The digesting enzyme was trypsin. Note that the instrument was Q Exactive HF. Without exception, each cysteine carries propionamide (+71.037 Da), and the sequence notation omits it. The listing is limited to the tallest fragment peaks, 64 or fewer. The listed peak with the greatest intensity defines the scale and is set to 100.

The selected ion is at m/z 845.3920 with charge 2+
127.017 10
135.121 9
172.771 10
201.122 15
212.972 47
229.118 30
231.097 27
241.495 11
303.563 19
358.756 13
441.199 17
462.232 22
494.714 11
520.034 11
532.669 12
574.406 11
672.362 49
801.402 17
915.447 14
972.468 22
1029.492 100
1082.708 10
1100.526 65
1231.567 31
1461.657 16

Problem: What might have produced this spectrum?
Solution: VETEMAGGNEPLSAER (99%)

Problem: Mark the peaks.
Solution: 201.122 (a2); 229.118 (b2); 231.097 (int ET); 441.199 (b4-H2O); 462.232 (y4); 672.362 (y6); 801.402 (y7); 915.447 (y8); 972.468 (y9); 1029.492 (y10); 1100.526 (y11); 1231.567 (y12); 1461.657 (y14)

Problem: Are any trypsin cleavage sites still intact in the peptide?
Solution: No missed cleavages.